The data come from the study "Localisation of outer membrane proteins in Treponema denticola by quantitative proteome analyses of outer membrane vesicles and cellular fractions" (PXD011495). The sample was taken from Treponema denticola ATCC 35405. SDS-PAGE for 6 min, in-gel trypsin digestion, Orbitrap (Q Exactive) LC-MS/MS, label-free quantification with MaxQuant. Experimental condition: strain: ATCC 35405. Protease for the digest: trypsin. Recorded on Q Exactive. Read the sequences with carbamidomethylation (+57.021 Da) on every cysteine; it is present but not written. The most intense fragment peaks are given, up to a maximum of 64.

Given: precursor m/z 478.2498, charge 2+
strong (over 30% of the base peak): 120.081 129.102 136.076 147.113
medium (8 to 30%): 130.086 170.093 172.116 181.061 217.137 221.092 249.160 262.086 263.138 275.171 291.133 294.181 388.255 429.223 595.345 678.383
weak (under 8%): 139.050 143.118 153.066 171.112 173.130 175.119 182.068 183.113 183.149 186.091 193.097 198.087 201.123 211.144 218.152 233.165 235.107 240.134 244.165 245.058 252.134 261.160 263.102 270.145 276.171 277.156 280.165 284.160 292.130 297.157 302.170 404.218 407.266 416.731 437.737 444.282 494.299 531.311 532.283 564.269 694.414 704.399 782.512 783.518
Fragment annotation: imm F 120.081, y1-H2O 129.102, y1 147.113, y1-NH3 130.086, y2 294.181, y5 595.345, b2 262.086, internal TSL-H2O 284.160, y6 694.414, y4 494.299, b2-CH4SO 198.087, y3 407.266, y2-H2O 276.171, internal TSL 302.170, y2-NH3 277.156, b2-NH3 245.058, b3-CH4SO 297.157
Match: NM[+15.9949]VTSLFK 99%
Modifications: oxidation on M2 | Elemental formula: C42H70N10O13S | Theoretical neutral mass: 954.4845 Da | Precursor mass error: +0.6 ppm | Intensity explained: 39% | From protein: Large ribosomal subunit protein bL17 (rplQ, Q73PK7)